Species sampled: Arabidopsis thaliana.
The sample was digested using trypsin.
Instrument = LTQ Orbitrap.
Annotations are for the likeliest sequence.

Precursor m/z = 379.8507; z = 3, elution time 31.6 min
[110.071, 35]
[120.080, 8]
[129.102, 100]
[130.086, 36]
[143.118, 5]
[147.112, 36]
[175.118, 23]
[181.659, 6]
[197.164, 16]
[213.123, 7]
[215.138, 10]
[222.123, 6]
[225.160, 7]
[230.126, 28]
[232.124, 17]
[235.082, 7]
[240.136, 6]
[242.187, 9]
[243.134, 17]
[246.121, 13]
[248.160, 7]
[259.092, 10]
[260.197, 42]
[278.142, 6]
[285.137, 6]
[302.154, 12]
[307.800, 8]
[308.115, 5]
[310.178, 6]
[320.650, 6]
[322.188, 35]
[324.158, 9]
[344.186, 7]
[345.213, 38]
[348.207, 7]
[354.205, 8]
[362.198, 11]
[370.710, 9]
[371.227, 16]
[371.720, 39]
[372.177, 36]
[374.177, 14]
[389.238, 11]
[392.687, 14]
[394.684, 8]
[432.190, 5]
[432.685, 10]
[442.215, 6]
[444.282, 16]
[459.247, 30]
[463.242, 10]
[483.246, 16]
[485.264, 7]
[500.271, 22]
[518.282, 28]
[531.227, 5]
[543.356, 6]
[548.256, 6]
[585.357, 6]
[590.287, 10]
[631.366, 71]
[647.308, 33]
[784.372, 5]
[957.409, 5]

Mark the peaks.
175.118	y(1) +R
322.188	y(2) +F
459.247	y(3) +H
230.126	y(3)^2
590.287	y(4) +M
647.308	y(5) +G
324.158	y(5)^2
784.372	y(6) +H
392.687	y(6)^2
240.136	b(2) +[Gln->pyro-Glu]-QK
246.121	b(4)^2 +NH
548.256	b(5) +G
442.215	y(3)-17
222.123	b(2)-18
531.227	b(5)-17
374.177	parent-17^3
110.071	imm(H)
120.080	imm(F)

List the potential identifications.
[Gln->pyro-Glu]-QKNHGMHFR
Chance of being right: 99%

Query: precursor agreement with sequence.
Calculated m/z: 379.8505; error: +0.4 ppm.

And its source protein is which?
Ribulose bisphosphate carboxylase large chain (rbcL, O03042), residues 304 to 312.

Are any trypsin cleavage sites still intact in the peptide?
Missed cleavages: 1; C-terminal to K2.